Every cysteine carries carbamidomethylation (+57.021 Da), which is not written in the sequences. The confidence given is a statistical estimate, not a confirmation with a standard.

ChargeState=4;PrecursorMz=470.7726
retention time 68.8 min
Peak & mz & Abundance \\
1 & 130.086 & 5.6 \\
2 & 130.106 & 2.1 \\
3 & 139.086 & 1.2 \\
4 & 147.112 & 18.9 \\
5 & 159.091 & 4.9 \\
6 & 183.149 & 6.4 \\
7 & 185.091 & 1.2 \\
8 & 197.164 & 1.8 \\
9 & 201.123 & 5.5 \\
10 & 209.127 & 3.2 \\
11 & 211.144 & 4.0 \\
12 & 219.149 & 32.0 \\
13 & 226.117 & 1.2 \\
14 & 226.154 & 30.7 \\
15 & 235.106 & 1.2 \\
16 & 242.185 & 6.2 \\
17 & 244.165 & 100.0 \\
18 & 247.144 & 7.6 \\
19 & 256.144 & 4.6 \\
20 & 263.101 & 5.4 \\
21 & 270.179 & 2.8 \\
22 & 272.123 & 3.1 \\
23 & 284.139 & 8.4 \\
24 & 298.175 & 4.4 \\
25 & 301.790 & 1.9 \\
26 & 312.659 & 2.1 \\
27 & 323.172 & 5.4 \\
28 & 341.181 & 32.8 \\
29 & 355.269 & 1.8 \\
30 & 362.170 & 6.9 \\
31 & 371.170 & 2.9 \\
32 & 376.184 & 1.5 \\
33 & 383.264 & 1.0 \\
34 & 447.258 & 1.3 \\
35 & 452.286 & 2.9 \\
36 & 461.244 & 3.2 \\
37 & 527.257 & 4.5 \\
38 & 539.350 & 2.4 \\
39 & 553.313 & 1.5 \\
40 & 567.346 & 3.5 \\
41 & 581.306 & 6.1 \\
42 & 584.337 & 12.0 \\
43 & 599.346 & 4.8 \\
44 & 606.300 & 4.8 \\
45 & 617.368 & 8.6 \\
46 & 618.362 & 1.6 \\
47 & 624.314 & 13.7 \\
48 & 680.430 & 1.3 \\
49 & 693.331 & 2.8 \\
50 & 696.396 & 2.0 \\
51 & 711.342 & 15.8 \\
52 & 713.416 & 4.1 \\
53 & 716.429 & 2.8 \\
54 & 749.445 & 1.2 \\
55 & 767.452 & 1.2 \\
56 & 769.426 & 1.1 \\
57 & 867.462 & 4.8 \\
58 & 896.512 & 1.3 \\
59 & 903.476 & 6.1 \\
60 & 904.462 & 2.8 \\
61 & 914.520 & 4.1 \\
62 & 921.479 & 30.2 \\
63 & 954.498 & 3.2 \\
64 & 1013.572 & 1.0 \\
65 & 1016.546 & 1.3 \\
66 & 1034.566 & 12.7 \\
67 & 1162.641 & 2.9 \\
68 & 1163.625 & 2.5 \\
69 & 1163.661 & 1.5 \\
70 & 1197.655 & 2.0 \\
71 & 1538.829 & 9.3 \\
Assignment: VFDIKLPISPWPKDPK [very high, 99%]
Chemical formula: C92H142N20O22; Error: +0.3 ppm; Intensity explained: 67%; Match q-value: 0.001; Precursor neutral mass: 1879.061 Da
Annotated peaks:
130.09 y1-NH3
147.11 y1
159.09 W immonium
183.15 LP-CO internal
185.09 SP internal
201.12 IS internal
211.14 LP internal
219.15 a2
226.15 y2-H2O
235.11 FD-CO internal
242.19 IK internal
244.17 y2
247.14 b2
256.14 PW-CO internal
263.10 FD internal
284.14 PW internal
298.18 PIS internal
341.18 y3-H2O
355.27 IKL internal
362.17 b3
371.17 SPW internal
376.18 FDI internal
527.26 WPKD internal
581.31 PISPW internal
584.34 y5
624.31 PWPKD internal
716.43 b6
867.46 y7
954.50 y8

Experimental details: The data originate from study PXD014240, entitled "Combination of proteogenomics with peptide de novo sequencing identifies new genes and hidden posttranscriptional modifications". Source species: Sordaria macrospora. Sample conditions: strain: R19027 (wild type); genotype: wild type; genome: PRJNA391581; material: mycelium; time: 7 days; medium: BMM liquid medium; method: trypsin digestion, pH 8. Protease: trypsin.